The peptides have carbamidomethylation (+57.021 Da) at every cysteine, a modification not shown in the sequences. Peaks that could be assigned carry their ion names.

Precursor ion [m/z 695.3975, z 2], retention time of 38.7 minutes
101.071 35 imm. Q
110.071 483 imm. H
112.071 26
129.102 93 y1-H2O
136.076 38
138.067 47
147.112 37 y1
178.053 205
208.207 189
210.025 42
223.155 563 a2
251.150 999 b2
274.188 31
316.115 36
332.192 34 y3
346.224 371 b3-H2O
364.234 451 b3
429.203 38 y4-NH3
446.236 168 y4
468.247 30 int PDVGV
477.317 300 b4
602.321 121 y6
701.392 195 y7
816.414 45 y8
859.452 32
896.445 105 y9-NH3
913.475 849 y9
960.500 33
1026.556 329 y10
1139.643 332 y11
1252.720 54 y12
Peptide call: HLIIPDVGVNGQK
Estimated probability: 99%
Modifications: none
Calculated monoisotopic mass: 1388.7776 Da
Explained intensity: 89%
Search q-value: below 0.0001
Observed mass: 1388.780 Da
Residues whose order the peaks leave open: G8-V9, G11-Q12

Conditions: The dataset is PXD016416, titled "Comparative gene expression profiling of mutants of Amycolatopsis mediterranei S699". The biological material was derived from Amycolatopsis mediterranei S699. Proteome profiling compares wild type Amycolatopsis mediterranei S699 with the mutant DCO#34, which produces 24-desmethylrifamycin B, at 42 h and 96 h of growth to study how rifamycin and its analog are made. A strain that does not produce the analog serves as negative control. Sample details: material: cells. Cleaved with trypsin. Spectra from Q Exactive.